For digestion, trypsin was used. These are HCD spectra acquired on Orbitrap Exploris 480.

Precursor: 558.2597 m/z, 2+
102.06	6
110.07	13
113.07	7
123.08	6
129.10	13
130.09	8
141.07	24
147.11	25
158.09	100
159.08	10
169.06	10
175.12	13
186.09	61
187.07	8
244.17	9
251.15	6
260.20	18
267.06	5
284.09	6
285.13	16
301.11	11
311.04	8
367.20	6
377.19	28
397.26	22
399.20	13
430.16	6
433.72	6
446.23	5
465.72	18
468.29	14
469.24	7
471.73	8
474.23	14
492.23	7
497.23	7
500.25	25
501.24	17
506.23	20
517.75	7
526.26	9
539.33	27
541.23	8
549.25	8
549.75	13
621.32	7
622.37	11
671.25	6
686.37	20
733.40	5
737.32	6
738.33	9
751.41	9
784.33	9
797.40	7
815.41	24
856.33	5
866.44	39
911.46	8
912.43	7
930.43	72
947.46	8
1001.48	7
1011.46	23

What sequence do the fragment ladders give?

At charge 2+, a precursor m/z of 558.2597 gives a neutral mass of 1114.505 Da.

y fragments, read from the C-terminus, starting with one water and one proton (19.018):
y1 147.11: +128.09 = K
y2 260.20: +113.09 = L/I
y3 397.26: +137.06 = H
y4 468.29: +71.03 = A
y5 539.33: +71.04 = A
y6 686.37: +147.04 = M(+15.99)
y7 815.41: +129.04 = E
y8 930.43: +115.02 = D
y9 1001.48: +71.05 = A
Gap from the last y ion to MH+: 114.03 = N

b ladder from the N-terminus, baseline proton = 1.007:
b2 186.09: +185.08 = a gap, perhaps A + N, or G + Q
b3 301.11: +115.02 = D
b4 430.16: +129.05 = E
b? 856.33: +426.17 = an unread stretch
Final b -> MH+ less water: 241.17 = a gap, perhaps K + L/I

The spectrum is assigned to NADEM(ox)AAHLK, calculated mass 1114.508 Da. Telling L from I takes more than these masses.

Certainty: confident, 99%
Peak assignments: a2 = 158.09; y8 = 930.43; b2 = 186.09; y8-CH4SO = 866.44; y5 = 539.33; y1 = 147.11; y7 = 815.41; y3 = 397.26; y6 = 686.37; y8^2 = 465.72; y2 = 260.20; y9^2 = 501.24; y4 = 468.29; parent-NH3^2 = 549.75; y7-H2O^2 = 399.20; y1-H2O = 129.10; H immonium = 110.07; y6-CH4SO = 622.37; b3 = 301.11; int(AD-CO) = 159.08; b2-NH3 = 169.06; y7-CH4SO = 751.41; parent-CH4SO^2 = 526.26; y1-NH3 = 130.09; parent-H2O^2 = 549.25; int(AD) = 187.07; y8-H2O = 912.43; y7-H2O = 797.40; y9 = 1001.48; y9-CH4SO^2 = 469.24; E immonium = 102.06; int(HL) = 251.15; b3-NH3 = 284.09; y8-CH4SO^2 = 433.72; b4 = 430.16; b8 = 856.33